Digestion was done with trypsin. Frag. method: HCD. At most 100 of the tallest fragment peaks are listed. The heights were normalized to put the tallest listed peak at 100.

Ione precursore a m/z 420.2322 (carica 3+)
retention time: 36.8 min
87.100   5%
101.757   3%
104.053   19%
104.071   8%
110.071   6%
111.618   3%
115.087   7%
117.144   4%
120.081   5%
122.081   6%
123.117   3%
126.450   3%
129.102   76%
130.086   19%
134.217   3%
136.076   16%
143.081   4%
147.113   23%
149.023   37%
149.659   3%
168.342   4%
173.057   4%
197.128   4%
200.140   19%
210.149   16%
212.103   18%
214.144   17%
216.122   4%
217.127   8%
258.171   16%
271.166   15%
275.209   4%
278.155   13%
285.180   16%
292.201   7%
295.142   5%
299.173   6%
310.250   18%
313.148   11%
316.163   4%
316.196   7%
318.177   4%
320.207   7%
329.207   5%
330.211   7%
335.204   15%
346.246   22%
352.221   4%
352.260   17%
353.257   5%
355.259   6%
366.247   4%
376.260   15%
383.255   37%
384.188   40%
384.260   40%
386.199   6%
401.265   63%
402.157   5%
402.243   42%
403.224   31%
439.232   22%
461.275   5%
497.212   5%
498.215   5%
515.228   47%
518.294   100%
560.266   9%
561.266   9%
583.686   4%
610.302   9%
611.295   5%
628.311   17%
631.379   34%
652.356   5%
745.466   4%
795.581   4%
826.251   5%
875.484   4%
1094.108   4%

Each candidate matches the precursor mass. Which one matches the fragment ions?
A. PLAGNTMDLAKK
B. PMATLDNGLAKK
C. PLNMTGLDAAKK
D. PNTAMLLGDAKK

Candidate D: PNTAMLLGDAKK. How many b and y ions match? 3 for A, 3 for B, 3 for C and 12 for D.

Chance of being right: 99%
Marked peaks:
m/z 147.113: y1
m/z 275.209: y2
m/z 346.246: y3
m/z 461.275: y4
m/z 518.294: y5
m/z 631.379: y6
m/z 316.196: y6^2+
m/z 212.103: b2
m/z 313.148: b3
m/z 384.188: b4
m/z 515.228: b5
m/z 628.311: b6
m/z 129.102: y1-H2O
m/z 130.086: y1-NH3
m/z 295.142: b3-H2O
m/z 497.212: b5-H2O
m/z 610.302: b6-H2O
m/z 611.295: b6-NH3
m/z 104.053: immonium M